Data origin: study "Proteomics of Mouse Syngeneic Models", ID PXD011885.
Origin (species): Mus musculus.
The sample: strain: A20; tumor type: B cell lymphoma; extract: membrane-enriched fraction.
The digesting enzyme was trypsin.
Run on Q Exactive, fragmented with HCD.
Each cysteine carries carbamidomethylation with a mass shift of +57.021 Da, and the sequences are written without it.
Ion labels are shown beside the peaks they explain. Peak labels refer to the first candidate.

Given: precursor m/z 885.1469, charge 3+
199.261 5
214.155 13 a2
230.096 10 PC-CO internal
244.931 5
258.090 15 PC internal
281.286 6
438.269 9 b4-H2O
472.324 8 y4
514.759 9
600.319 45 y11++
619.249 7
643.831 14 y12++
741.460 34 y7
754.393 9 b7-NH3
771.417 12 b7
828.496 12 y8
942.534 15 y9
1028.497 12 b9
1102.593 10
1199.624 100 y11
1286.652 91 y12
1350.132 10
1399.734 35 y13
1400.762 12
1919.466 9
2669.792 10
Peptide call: QITIIDSPCLIISPCNSPTALALR
Probability correct: 90%
Alternative assignments: nothing close
Mods: only the fixed ones
Formula: C115H197N31O36S2
Calculated mass: 2652.3979 Da
Precursor error: +7.9 ppm
Share of listed intensity explained: 84%
Source protein: Guanine nucleotide-binding protein-like 3 (Gnl3, Q8CI11)
Organism: Mus musculus
Order taken from the database: Q1-S7, P8-C9, P14-C15, P18-A20, L21-R24